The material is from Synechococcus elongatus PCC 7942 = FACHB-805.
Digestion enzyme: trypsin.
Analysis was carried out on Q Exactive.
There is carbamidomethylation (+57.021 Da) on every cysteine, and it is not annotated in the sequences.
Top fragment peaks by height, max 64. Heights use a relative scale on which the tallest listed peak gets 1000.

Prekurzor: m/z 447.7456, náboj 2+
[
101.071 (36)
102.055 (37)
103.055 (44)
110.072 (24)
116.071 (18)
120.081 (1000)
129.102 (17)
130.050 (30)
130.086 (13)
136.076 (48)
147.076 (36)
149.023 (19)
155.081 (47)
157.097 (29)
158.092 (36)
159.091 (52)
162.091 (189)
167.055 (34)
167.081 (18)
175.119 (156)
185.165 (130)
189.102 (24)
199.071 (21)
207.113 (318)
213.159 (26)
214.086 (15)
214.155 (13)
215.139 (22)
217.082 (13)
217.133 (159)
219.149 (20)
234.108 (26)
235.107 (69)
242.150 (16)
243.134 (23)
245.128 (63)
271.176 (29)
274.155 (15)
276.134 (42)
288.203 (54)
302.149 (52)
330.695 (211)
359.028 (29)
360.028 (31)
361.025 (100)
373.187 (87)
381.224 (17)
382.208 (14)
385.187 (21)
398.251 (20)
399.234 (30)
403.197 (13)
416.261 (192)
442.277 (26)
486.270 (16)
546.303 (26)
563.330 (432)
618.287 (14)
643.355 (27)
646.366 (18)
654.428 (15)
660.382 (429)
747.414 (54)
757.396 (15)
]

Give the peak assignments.
F immonium	120.081
y4	563.330
y5	660.382
a2	207.113
y5^2+	330.695
y3	416.261
int PF-CO	217.133
y1	175.119
int PFQ	373.187
b2	235.107
int PF	245.128
y2	288.203
y6	747.414
int FQ	276.134
Q immonium	101.071
y1-NH3	158.092
y3-NH3	399.234
y2-NH3	271.176
y5-NH3	643.355
y4-NH3	546.303
y3-H2O	398.251
int QI	242.150
int PFQI	486.270
int QI-CO	214.155

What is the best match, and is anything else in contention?
FSPFQIR - 99%

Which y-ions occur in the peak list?
y1, y2, y3, y4, y5 and y6.